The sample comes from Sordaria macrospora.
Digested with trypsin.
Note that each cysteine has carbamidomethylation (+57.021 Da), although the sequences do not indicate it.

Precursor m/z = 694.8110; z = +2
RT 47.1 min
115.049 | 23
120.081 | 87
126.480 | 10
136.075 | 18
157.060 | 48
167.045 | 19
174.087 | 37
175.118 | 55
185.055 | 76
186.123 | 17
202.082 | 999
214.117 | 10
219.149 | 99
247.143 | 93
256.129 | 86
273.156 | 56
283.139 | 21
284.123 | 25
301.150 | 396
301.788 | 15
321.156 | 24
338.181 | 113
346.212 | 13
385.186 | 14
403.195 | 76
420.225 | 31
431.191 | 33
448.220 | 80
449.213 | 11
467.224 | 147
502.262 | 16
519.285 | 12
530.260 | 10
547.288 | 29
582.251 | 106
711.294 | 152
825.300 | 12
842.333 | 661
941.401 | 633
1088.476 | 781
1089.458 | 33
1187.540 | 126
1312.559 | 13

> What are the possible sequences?
SNVFVMEDEYR
Chance of being right: 0.99
Could also be: nothing close

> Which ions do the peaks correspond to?
ion	m/z
y1	175.118
y2	338.181
y3	467.224
y4	582.251
y5	711.294
y6	842.333
y7	941.401
y8	1088.476
y9	1187.540
b2	202.082
b3	301.150
b4	448.220
b5	547.288
y2-NH3	321.156
y3-H2O	449.213
y6-NH3	825.300
b2-NH3	185.055
b3-H2O	283.139
b3-NH3	284.123
b4-NH3	431.191
b5-NH3	530.260
a2	174.087
a3	273.156
a4	420.225
int(NV-CO)	186.123
int(NV)	214.117
int(VF-CO)	219.149
int(VF)	247.143
int(VFV)	346.212
imm F	120.081
imm Y	136.075

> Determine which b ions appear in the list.
b2, b3, b4 and b5.

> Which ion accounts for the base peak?
m/z: 202.082 | Ion: b2 | Description: the first 2 residues (SN), charge 1+

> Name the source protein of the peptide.
Uncharacterized protein (SMACR_01089, A0A8S8ZFK4), residues 407 to 417.

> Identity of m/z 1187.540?
The ion at m/z 1187.540 is y9, corresponding to the last 9 residues (VFVMEDEYR), charge 1+.